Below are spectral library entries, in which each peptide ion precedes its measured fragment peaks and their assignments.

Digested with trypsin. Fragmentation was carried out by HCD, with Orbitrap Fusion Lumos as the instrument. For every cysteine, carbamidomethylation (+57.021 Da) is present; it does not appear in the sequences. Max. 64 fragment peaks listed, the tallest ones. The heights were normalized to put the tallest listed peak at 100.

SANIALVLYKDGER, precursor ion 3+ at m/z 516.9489
1) 819.436:100
2) 690.393:86
3) 920.483:45
4) 880.448:34 = y7
5) 472.322:28
6) 767.364:27 = y6
7) 187.143:26
8) 603.362:26
9) 818.451:23
10) 582.322:22 = y10(2+)
11) 979.515:21 = y8
12) 288.202:21
13) 131.081:19 = a2
14) 215.138:15
15) 197.127:15
16) 801.425:14
17) 1163.635:14 = y10
18) 604.302:13 = y5
19) 361.182:13 = y3
20) 175.118:13 = y1
21) 200.138:13
22) 1092.599:12 = y9
23) 490.262:11 = y8(2+)
24) 401.286:11
25) 930.468:10
26) 440.728:9 = y7(2+)
27) 546.804:9 = y9(2+)
28) 299.170:9 = internal ANI
29) 919.498:9
30) 476.208:8 = y4
31) 142.122:8
32) 159.076:8 = b2
33) 228.133:7
34) 400.724:7
35) 185.128:7
36) 273.118:6 = b3
37) 902.473:6
38) 284.196:5 = internal ALV
39) 152.106:5
40) 203.102:5
41) 638.864:5 = y11(2+)
42) 231.096:5
43) 500.281:5
44) 499.296:5
45) 157.133:4
46) 326.170:4
47) 271.176:4
48) 695.885:4 = y12(2+)
49) 401.148:4
50) 169.133:4
51) 213.159:3
52) 412.254:3 = internal NIAL
53) 185.164:3
54) 330.110:3
55) 230.113:3
56) 384.186:3 = y6(2+)
57) 298.211:3 = internal IAL
58) 451.742:3
59) 325.186:3
60) 421.214:3
61) 282.144:3
62) 183.112:2
63) 286.150:2 = y2-18
64) 473.281:2
Match confidence: 99%